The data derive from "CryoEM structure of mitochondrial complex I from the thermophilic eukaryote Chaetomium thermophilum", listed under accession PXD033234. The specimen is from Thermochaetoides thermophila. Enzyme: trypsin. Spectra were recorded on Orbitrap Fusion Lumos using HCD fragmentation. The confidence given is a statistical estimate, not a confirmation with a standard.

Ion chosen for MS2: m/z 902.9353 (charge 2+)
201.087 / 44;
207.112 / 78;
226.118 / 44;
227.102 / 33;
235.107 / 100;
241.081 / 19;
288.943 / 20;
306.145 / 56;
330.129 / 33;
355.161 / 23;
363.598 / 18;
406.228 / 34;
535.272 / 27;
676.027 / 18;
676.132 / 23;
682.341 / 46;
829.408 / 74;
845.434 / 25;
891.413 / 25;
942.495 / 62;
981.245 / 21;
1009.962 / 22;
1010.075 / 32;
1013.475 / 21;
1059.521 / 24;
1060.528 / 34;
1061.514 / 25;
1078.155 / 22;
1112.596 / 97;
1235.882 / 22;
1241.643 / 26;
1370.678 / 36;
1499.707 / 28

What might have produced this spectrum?
AYAEEEGLLFFETSAK (prob. 99%)

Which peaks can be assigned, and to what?
201.087  internal AE
207.112  a2
235.107  b2
306.145  b3
330.129  internal AEE
406.228  y4
535.272  y5
682.341  y6
829.408  y7
942.495  y8
1112.596  y10
1241.643  y11
1370.678  y12